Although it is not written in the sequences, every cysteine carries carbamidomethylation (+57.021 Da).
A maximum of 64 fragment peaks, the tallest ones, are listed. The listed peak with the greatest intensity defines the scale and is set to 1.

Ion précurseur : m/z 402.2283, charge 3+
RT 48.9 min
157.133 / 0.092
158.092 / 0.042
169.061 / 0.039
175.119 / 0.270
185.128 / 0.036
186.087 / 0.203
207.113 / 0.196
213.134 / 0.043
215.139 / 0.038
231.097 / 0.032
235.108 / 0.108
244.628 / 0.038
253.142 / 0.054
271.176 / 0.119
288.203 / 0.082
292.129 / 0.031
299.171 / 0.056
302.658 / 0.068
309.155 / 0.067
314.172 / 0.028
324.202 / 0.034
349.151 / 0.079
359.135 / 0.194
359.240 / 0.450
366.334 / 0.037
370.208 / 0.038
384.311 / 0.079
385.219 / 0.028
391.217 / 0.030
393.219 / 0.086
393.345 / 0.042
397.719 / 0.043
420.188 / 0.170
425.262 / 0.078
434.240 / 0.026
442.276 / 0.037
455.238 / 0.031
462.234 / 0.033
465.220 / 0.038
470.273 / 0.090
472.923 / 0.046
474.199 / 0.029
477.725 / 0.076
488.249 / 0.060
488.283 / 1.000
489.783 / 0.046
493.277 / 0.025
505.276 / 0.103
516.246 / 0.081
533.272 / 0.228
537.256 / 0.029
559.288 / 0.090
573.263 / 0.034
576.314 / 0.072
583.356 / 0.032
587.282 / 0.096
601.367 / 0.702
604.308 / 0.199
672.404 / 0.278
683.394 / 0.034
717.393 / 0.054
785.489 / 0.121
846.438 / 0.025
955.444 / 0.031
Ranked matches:
1. AYGQIALEAIR (near certain)
Chemical formula: C54H89N15O16
Protein match: Acetyl-CoA carboxylase ACC1 (ACC1, S8FE00)
Protein's organism: Toxoplasma gondii
Residues whose order the peaks leave open: A1-Y2
Assigned peaks: {"175.119": "y1", "288.203": "y2", "359.240": "y3", "488.283": "y4", "601.367": "y5", "672.404": "y6", "785.489": "y7", "235.108": "b2", "292.129": "b3", "420.188": "b4", "533.272": "b5", "604.308": "b6", "717.393": "b7", "846.438": "b8", "158.092": "y1-NH3", "271.176": "y2-NH3", "470.273": "y4-H2O", "583.356": "y5-H2O", "516.246": "b5-NH3", "587.282": "b6-NH3", "207.113": "a2", "505.276": "a5", "576.314": "a6", "157.133": "int. IA-CO", "185.128": "int. IA", "186.087": "int. GQ", "299.171": "int. GQI", "314.172": "int. ALE", "349.151": "int. YGQ", "370.208": "int. GQIA", "462.234": "int. YGQI"}

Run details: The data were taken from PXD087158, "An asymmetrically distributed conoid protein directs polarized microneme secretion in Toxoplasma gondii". The sample was obtained from Toxoplasma gondii ME49. Recorded for this sample: extract: streptavidin enrichment of biotinylated proteins, in-gel tryptic digest. Enzymatic digestion was performed using trypsin.